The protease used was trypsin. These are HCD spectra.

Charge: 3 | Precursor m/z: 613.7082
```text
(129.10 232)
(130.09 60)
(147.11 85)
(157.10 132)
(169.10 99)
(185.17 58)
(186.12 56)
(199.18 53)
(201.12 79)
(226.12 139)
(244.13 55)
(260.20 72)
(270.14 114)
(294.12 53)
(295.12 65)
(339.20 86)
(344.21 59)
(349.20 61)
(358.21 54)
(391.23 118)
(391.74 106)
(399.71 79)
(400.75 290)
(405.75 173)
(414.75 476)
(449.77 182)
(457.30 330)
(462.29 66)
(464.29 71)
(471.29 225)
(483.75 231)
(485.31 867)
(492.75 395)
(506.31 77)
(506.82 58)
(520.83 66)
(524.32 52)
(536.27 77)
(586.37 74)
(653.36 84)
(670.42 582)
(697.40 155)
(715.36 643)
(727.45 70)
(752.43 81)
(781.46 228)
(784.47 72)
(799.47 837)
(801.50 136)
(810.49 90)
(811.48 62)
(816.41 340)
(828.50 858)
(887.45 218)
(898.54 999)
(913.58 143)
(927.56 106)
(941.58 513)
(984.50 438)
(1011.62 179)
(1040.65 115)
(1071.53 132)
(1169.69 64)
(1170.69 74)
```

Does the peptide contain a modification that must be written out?
No, nothing to report.

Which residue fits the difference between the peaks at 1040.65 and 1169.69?
It works out to 129.04, which fits glutamate (E) (residue mass 129.04).

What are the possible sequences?
- KRESLTLIVEGKPQIK [0.99]

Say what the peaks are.
y1-H2O at 129.10, y1-NH3 at 130.09, y1 at 147.11, internal-GK at 186.12, internal-SL at 201.12, internal-PQ at 226.12, y2 at 260.20, internal-PQI at 339.20, b6-H2O²⁺ at 349.20, b6²⁺ at 358.21, y7-H2O²⁺ at 391.23, b7-H2O²⁺ at 405.75, b7²⁺ at 414.75, y8²⁺ at 449.77, b8-H2O²⁺ at 462.29, b8²⁺ at 471.29, y4 at 485.31, y9²⁺ at 506.31, b9²⁺ at 520.83, y6 at 670.42, b6-H2O at 697.40, y7-H2O at 781.46, y7 at 799.47, b7 at 828.50, y8 at 898.54, a8 at 913.58, b8 at 941.58, y9 at 1011.62, b9 at 1040.65, b10 at 1169.69, b10+i at 1170.69

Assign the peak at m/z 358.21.
The identity of the m/z 358.21 peak is b6²⁺: the first 6 residues (KRESLT), charge 2+.

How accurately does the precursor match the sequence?
The m/z should be 613.7069 in theory, so the error is +2.1 ppm.

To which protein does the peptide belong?
CD166 antigen (ALCAM, Q13740), residues 404 to 419.